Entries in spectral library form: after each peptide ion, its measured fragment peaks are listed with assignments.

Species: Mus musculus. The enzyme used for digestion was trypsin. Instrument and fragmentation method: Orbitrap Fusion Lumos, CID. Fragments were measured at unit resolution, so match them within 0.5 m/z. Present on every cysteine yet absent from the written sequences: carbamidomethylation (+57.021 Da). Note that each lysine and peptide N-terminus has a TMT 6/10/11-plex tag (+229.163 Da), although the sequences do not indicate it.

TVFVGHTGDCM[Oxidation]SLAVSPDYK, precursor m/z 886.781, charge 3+
376.3:96 y1
539.4:291 y2
572.4:89 b9 2+
726.1:146 b11 2+
733.4:81 b5
751.5:758 y4
752.5:113 y4 isotope
760.5:164 b12-H2O 2+
769.4:175 b12 2+
780.3:91
785.0:126
787.4:75
793.7:95
801.6:117
802.7:101
803.4:74
812.1:224
815.1:89
817.1:506 b13-H2O 2+
820.5:120 y5-H2O
822.8:99
824.6:74
826.1:377 b13 2+
829.7:401
830.6:88
832.7:102
837.5:109
838.5:1000 y5
839.5:199 y5 isotope
840.7:108
842.7:85
844.7:76 y13 2+
845.7:114
846.9:117
848.0:92
850.7:262
852.6:172 b6-H2O or b14-H2O 2+
853.7:93
854.9:257
856.0:81
859.7:311
861.6:995 b14 2+
862.6:96
864.4:121
865.5:611
868.7:537
869.6:89
870.5:144 b6
878.0:151
897.0:80
911.1:552 b15 2+
913.6:86
922.8:104
936.6:77
937.5:304 y6
938.6:131 y6 isotope
940.5:75
945.7:365 b16-H2O 2+
954.7:466 b16 2+
1008.6:313 y7
1009.6:136 y7 isotope
1060.7:175 b18 2+
1121.6:75 y8
1615.9:82
How sure: 0.99

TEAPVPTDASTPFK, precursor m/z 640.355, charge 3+
310.9:82 y3 2+
314.2:34
361.4:18
376.3:25 y1
385.2:39
386.3:13
454.3:36 b7-H2O 2+
501.8:18
510.7:19
520.9:46 b8 2+
521.9:13
523.3:24 y2
524.4:13
531.3:22 b3
537.1:12
538.1:15
555.3:33
556.5:95 b9 2+
557.3:13
574.4:12
582.7:12
587.7:19
588.4:21
589.2:18
591.1:35
597.1:98 y9 2+
598.3:26
599.6:16
600.6:17
602.4:17
603.3:14
604.5:16
605.4:17
608.4:23
613.7:22
618.0:13
618.9:20
619.7:42
620.4:292 y3
621.3:140 y3 isotope
622.6:76
624.7:43
625.5:30
626.6:14
627.5:13
628.8:1000
630.4:13
631.7:35
632.4:15
678.1:13
710.4:28
721.5:27 y4
722.5:14 y4 isotope
727.5:249 b5
728.4:102 b5 isotope
729.4:24
755.9:12
771.8:12
772.6:15
808.6:19
809.6:16
1111.5:16
1299.6:21 b11
1300.7:20 b11 isotope
How sure: 0.99